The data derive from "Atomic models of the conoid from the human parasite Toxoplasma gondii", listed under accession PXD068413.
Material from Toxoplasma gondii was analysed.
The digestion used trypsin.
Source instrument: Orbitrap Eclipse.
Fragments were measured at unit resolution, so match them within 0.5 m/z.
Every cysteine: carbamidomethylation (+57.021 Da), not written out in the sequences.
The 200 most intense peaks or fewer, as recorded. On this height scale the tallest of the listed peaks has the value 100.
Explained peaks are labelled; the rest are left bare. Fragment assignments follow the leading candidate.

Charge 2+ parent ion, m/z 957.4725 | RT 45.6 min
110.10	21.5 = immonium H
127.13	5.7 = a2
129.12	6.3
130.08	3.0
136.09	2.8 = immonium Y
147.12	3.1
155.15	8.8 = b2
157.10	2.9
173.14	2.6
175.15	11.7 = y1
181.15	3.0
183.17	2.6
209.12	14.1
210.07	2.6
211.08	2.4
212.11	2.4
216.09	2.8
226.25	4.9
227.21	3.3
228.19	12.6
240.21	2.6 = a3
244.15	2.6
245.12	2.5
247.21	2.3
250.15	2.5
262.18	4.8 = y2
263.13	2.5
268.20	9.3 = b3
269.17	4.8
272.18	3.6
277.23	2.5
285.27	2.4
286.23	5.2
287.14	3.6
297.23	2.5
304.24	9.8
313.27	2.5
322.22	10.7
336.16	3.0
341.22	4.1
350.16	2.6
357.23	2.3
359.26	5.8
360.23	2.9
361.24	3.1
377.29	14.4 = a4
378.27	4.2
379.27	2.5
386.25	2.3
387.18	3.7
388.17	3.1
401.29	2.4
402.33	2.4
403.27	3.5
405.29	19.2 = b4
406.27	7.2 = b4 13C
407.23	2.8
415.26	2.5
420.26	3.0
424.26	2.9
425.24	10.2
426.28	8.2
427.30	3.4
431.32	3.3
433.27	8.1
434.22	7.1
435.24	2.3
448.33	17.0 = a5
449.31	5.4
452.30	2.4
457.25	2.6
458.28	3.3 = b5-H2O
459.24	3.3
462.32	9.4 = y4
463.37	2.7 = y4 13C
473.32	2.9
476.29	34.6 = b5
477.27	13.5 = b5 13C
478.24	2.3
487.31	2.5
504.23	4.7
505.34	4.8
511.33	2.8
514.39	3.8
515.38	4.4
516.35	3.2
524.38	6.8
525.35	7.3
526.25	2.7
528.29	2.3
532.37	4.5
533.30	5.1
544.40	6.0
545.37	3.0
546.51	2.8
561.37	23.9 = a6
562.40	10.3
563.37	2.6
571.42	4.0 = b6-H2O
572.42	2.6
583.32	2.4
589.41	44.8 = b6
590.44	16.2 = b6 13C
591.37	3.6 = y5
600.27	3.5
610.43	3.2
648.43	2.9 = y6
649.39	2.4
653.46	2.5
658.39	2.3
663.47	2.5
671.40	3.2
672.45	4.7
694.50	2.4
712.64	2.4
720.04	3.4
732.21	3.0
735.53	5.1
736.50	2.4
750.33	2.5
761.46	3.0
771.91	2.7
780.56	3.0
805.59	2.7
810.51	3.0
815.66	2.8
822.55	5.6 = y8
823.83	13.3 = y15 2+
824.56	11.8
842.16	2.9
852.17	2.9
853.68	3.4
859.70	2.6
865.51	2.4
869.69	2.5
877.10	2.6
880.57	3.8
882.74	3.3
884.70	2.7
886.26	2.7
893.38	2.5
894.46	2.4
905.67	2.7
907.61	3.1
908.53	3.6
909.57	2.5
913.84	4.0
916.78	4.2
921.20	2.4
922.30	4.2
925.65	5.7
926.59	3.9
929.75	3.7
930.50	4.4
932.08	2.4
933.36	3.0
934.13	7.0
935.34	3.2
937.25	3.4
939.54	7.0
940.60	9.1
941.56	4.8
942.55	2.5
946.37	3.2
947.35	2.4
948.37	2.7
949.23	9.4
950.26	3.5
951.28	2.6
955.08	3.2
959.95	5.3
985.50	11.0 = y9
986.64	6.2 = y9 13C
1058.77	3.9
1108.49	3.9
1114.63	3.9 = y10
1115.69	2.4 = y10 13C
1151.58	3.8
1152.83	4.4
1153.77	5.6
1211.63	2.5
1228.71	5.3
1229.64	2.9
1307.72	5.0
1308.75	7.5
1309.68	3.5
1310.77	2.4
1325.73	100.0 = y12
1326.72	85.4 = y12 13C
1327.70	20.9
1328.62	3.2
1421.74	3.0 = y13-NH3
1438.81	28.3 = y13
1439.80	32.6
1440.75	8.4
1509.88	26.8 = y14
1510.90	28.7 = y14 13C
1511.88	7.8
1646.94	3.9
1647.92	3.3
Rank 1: GPLHALPNEYSSGESLSR
Match confidence: high, 99%
Calculated mass: 1912.9279 Da | Precursor error: +1.3 ppm | Share of listed intensity explained: 46% | Cleavages seen: 13 of 17 | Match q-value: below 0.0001 | Protein's organism: Toxoplasma gondii | Observed mass: 1912.930 Da | Order not shown by the fragments: G1-P2, P7-N8, S15-L16